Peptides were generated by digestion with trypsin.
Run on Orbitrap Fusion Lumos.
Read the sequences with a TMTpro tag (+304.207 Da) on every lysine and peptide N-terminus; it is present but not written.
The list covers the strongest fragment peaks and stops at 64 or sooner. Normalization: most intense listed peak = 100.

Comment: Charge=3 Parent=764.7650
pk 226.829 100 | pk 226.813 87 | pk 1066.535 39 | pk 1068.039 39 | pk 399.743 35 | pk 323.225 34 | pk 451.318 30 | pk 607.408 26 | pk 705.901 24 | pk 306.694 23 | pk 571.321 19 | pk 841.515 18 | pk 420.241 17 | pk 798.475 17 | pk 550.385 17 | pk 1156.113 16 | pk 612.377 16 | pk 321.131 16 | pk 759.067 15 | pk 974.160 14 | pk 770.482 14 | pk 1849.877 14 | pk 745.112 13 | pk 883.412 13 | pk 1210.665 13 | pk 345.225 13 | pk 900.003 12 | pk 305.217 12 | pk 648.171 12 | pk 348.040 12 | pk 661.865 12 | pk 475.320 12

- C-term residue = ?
  K, that is, lysine.

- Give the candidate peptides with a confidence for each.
  AVHVSPGALDAEAYGVK - 99%

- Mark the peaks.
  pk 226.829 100 [unknown] | pk 226.813 87 [unknown] | pk 1066.535 39 [unknown] | pk 1068.039 39 [unknown] | pk 399.743 35 [b5++] | pk 323.225 34 [unknown] | pk 451.318 30 [y1] | pk 607.408 26 [y3] | pk 705.901 24 [unknown] | pk 306.694 23 [b3++] | pk 571.321 19 [unknown] | pk 841.515 18 [y5] | pk 420.241 17 [unknown] | pk 798.475 17 [b5] | pk 550.385 17 [y2] | pk 1156.113 16 [unknown] | pk 612.377 16 [b3] | pk 321.131 16 [unknown] | pk 759.067 15 [unknown] | pk 974.160 14 [unknown] | pk 770.482 14 [y4] | pk 1849.877 14 [unknown] | pk 745.112 13 [unknown] | pk 883.412 13 [unknown] | pk 1210.665 13 [unknown] | pk 345.225 13 [unknown] | pk 900.003 12 [unknown] | pk 305.217 12 [unknown] | pk 648.171 12 [unknown] | pk 348.040 12 [unknown] | pk 661.865 12 [b11++] | pk 475.320 12 [b2]

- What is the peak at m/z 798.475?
  m/z 798.475 is b5: the first 5 residues (AVHVS), charge 1+.

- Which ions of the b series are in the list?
  b2, b3, b5 and b11.

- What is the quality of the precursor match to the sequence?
  The theoretical m/z is 764.7663, which gives an error of -1.7 ppm.

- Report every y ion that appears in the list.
  y1, y2, y3, y4 and y5.